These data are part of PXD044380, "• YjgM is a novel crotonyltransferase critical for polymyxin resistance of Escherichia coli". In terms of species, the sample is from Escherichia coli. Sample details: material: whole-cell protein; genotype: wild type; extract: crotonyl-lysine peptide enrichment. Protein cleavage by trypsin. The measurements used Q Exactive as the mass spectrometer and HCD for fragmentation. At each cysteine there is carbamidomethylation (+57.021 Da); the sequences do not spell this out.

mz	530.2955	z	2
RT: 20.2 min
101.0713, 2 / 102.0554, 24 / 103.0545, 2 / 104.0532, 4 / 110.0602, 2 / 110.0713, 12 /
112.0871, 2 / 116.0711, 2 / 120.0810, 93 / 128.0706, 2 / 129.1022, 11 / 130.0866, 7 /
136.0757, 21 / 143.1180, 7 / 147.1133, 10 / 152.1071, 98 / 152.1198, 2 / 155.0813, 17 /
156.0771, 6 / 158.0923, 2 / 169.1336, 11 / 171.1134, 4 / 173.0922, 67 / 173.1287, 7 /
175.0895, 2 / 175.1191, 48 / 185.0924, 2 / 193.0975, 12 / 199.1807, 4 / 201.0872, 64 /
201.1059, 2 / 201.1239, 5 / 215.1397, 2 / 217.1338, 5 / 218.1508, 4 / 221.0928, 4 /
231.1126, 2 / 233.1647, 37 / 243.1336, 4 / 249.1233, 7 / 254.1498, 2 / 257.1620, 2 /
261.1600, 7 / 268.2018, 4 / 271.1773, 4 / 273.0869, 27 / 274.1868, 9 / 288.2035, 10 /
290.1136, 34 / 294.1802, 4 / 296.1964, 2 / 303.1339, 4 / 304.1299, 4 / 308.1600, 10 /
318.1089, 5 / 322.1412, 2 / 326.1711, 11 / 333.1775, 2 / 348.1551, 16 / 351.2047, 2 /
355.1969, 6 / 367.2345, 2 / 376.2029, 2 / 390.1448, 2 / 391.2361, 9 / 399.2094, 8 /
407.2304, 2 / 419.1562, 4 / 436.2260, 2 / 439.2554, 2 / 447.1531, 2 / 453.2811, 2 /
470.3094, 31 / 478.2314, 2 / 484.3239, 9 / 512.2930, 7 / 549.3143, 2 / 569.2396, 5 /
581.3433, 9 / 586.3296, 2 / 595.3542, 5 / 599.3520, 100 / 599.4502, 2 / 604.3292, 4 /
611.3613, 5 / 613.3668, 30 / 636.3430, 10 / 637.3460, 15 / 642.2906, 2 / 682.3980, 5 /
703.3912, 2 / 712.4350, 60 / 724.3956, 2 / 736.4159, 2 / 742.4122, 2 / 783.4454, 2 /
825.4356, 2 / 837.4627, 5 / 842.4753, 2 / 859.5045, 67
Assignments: 175.1191 y1; 274.1868 y2; 470.3094 y3; 599.3520 y4; 712.4350 y5; 859.5045 y6; 201.0872 b2; 348.1551 b3; 158.0923 y1-NH3; 257.1620 y2-NH3; 453.2811 y3-NH3; 581.3433 y4-H2O; 842.4753 y6-NH3; 173.0922 a2; 215.1397 int(IE-CO); 233.1647 int(FI-CO); 243.1336 int(IE); 261.1600 int(FI); 268.2018 int(K[+68.0262]V-CO); 296.1964 int(K[+68.0262]V); 308.1600 int(EK[+68.0262]-H2O); 326.1711 int(EK[+68.0262]); 439.2554 int(IEK[+68.0262]); 102.0554 Imm-E; 112.0871 Imm-R-NH3; 120.0810 Imm-F
Proposed peptide: AEFIEK[+68.0262]VR
Est. probability: 99%
Alternatives: none found
Modified residues: crotonylation on K6
Cleavages seen: 6 of 7
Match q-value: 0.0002
Taxon: Escherichia coli